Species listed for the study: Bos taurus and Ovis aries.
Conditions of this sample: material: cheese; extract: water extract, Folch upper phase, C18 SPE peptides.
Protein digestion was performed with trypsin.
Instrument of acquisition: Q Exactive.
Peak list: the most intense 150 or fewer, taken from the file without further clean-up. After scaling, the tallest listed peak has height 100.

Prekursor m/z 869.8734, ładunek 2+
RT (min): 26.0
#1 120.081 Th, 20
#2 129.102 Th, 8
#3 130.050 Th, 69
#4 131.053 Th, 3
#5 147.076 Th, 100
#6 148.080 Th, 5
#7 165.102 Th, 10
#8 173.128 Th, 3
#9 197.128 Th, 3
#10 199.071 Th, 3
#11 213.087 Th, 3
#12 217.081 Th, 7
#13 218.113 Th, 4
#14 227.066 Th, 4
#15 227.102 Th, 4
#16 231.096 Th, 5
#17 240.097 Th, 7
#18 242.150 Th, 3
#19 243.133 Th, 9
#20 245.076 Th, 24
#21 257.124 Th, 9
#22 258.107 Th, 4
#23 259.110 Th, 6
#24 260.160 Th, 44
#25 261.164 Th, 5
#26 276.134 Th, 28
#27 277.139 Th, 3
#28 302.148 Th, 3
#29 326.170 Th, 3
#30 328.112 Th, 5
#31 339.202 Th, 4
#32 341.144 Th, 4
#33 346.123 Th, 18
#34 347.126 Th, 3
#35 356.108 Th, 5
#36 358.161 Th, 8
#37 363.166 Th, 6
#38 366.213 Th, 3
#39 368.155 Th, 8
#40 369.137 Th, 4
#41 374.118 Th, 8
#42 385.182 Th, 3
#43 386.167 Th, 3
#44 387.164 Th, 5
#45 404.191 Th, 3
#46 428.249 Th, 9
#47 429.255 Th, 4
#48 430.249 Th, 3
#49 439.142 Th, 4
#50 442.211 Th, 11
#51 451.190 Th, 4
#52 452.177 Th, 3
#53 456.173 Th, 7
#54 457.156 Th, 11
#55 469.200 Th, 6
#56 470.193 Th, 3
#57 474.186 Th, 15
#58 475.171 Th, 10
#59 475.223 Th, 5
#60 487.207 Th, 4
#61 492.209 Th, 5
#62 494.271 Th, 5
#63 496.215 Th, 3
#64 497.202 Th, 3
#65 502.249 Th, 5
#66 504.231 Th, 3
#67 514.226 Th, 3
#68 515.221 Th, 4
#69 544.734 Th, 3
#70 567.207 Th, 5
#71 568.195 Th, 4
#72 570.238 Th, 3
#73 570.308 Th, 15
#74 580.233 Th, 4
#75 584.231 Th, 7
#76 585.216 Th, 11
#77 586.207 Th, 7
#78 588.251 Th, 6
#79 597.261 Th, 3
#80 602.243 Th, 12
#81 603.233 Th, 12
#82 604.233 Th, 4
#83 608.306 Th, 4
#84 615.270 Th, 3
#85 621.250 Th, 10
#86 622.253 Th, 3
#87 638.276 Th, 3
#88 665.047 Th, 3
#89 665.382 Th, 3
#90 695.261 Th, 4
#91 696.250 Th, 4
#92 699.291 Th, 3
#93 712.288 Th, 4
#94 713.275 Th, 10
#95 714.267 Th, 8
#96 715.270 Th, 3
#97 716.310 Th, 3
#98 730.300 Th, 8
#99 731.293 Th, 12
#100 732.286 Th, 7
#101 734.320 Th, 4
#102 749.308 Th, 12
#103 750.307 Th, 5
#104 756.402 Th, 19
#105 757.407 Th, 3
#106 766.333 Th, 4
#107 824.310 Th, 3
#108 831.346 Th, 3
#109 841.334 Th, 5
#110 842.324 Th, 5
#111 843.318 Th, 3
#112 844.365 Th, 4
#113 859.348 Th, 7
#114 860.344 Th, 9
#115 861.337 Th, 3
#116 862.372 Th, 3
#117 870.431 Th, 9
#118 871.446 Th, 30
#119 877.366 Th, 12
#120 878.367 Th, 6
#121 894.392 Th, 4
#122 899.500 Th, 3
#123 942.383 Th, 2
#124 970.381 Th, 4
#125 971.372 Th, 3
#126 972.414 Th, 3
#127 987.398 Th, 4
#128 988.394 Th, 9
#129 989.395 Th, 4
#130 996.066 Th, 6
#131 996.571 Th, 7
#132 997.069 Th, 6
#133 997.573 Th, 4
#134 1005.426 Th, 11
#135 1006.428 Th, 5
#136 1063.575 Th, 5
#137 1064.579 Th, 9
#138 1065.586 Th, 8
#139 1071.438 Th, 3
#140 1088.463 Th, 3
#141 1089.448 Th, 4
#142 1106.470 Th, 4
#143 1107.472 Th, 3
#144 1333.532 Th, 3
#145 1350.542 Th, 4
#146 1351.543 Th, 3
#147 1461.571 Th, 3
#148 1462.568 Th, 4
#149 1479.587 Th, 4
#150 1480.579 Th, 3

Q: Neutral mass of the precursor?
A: A neutral mass of 1737.732 Da follows from (m/z − 1.00728) × 2.

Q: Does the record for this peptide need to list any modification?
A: No, nothing to report.

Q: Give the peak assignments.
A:
- y1+, 147.076
- y2+, 260.160
- y4+, 504.231
- y6+, 734.320
- y7+, 862.372
- b2+, 276.134
- b3+, 363.166
- b4+, 492.209
- b5+, 621.250
- b6+, 749.308
- b7+, 877.366
- b8+, 1005.426
- b9+, 1106.470
- b11+, 1350.542
- b12+, 1479.587
- y1-NH3+, 130.050
- y2-H2O+, 242.150
- y2-NH3+, 243.133
- y4-NH3+, 487.207
- y6-H2O+, 716.310
- y7-H2O+, 844.365
- b2-NH3+, 259.110
- b6-H2O+, 731.293
- b6-NH3+, 732.286
- b7-NH3+, 860.344
- b8-NH3+, 988.394
- b9-H2O+, 1088.463
- b9-NH3+, 1089.448
- b12-H2O+, 1461.571
- b12-NH3+, 1462.568
- int SE-H2O, 199.071
- int TE-H2O, 213.087
- int SE, 217.081
- int ED-H2O, 227.066
- int TE, 231.096
- int EQ-H2O, 240.097
- int ED, 245.076
- int QQ, 257.124
- int EQ, 258.107
- int SEE-H2O, 328.112
- int SEE, 346.123
- int EDE-H2O, 356.108
- int DEL, 358.161
- int EQQ-H2O, 368.155
- int EDE, 374.118
- int QQQ, 385.182
- int EQQ, 386.167
- int QSEE, 474.186
- int EQQQ, 514.226
- imm(F), 120.081
- y1-NH3+ isotope, 131.053
- y1+ isotope, 148.080
- y2+ isotope, 261.164
- b2+ isotope, 277.139
- int SEE isotope, 347.126
- b5+ isotope, 622.253
- b6+ isotope, 750.307
- b7+ isotope, 878.367
- b8-NH3+ isotope, 989.395
- b8+ isotope, 1006.428
- b9+ isotope, 1107.472
- b11+ isotope, 1351.543
- b12+ isotope, 1480.579

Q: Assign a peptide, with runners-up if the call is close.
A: FQSEEQQQTEDELQ - 98%

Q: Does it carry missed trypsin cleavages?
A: Missed cleavages: none.